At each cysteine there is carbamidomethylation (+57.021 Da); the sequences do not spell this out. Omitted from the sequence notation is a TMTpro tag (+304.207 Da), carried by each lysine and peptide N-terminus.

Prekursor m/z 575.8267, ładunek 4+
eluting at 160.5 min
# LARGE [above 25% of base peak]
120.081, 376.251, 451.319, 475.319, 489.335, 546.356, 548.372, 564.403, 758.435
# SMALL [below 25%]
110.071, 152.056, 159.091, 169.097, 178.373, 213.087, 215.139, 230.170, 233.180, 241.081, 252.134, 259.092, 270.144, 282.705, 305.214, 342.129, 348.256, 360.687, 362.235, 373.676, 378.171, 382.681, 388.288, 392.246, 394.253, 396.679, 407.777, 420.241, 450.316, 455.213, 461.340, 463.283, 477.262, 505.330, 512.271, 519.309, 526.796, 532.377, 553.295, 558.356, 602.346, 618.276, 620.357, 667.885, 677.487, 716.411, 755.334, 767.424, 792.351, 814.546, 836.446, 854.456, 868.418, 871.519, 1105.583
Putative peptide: DVTFSPATIEEELIK
Probability correct: 99%
Calculated mass: 2299.2808 Da
Intensity explained: 43%
Backbone bonds with an ion: 8 of 14
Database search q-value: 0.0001
Neutral mass: 2299.278 Da
Peak annotations:
451.319	y1
564.403	y2
282.705	y2++
677.487	y3
420.241	b1
519.309	b2
620.357	b3
767.424	b4
854.456	b5
758.435	y11-H2O++
602.346	b3-H2O
836.446	b5-H2O
1105.583	b8-H2O
392.246	a1
252.134	int. PAT-H2O
270.144	int. PAT
512.271	int. PATIE
120.081	imm F
305.214	tag ion

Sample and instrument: Species: Mus musculus. Conditions of this sample: material: pancreas tissue; extract: phosphopeptide enrichment (Fe-NTA). Protease for the digest: trypsin. Mass spectrometer: Orbitrap Fusion Lumos. Fragmentation method: HCD.